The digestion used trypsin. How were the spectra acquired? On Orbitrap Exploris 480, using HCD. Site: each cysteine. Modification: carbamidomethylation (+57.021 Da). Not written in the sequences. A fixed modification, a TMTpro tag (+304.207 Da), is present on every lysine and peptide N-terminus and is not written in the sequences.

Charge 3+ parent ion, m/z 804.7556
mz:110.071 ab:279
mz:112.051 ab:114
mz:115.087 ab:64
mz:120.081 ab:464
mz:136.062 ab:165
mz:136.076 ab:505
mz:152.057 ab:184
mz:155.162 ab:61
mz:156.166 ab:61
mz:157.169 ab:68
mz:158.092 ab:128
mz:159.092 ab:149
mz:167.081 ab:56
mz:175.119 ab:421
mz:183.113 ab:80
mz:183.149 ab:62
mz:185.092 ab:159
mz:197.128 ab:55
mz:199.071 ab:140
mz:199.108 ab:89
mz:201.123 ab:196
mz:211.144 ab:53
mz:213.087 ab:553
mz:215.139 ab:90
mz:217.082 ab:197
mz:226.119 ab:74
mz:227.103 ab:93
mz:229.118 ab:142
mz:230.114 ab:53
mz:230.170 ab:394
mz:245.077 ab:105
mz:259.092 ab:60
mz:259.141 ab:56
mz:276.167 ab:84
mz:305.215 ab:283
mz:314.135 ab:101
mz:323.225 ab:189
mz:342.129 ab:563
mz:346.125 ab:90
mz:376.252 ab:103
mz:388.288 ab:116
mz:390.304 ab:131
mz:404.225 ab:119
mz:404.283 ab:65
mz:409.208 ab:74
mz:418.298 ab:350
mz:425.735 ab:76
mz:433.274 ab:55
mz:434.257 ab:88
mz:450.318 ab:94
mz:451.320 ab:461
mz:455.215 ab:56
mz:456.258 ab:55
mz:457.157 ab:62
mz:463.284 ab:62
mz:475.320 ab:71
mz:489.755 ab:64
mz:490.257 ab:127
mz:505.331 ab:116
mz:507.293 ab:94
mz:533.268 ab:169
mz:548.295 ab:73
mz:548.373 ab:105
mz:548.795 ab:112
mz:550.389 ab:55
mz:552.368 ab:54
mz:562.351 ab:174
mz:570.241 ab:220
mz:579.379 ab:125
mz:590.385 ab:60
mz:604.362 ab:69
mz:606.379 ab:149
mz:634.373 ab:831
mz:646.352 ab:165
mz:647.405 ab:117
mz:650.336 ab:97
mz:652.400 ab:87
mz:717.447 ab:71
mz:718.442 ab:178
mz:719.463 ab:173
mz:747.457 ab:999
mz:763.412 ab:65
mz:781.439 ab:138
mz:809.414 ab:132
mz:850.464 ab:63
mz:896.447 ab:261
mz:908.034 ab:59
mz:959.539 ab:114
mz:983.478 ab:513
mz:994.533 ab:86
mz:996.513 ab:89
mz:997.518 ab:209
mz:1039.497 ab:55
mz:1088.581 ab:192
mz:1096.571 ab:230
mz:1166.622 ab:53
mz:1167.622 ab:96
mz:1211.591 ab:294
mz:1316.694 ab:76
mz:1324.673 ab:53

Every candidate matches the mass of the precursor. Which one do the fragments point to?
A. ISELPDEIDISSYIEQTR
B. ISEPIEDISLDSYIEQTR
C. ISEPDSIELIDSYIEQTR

Pick A, ISELPDEIDISSYIEQTR. Matches (b and y ions) = 18 for A, 13 for B and 10 for C.

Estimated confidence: almost certain, 99%
Annotated peaks: 175.119 y1+, 276.167 y2+, 404.225 y3+, 533.268 y4+, 646.352 y5+, 809.414 y6+, 896.447 y7+, 983.478 y8+, 1096.571 y9+, 1211.591 y10+, 1324.673 y11+, 418.298 b1+, 505.331 b2+, 634.373 b3+, 747.457 b4+, 959.539 b6+, 1088.581 b7+, 1316.694 b9+, 158.092 y1-NH3+, 259.141 y2-NH3+, 390.304 a1+, 606.379 a3+, 719.463 a4+, 342.129 PDE internal, 455.215 ELPD internal, 570.241 PDEID internal, 136.076 imm. Y, 305.215 whole tag